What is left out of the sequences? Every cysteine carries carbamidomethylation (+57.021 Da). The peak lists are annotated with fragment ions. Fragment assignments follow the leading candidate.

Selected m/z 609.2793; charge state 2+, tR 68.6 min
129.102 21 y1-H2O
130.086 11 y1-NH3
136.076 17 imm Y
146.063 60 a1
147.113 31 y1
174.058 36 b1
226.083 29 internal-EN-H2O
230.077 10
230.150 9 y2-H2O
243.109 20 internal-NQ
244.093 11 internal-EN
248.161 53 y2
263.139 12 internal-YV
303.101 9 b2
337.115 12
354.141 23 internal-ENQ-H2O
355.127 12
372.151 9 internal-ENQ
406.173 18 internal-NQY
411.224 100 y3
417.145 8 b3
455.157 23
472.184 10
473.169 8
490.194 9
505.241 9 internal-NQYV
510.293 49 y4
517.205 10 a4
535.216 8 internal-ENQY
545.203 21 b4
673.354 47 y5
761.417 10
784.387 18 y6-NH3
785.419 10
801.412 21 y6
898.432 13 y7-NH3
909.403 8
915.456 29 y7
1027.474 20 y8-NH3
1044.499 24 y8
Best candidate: (ac)-MENQYVYTK
Confidence in the match: high, 99%
Modifications: acetylation on the N-terminus | Precursor error: +0.5 ppm | Matched intensity: 87% | Stretches of unproven order: none

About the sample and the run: Experimental condition: organism: Cuerna striata; material: spermatostyles (pooled from several males); extract: SDS-PAGE gel slice, in-gel tryptic digest; fraction: gel slice 2. Digestion was done with trypsin. The measurements were made on Orbitrap Fusion Lumos.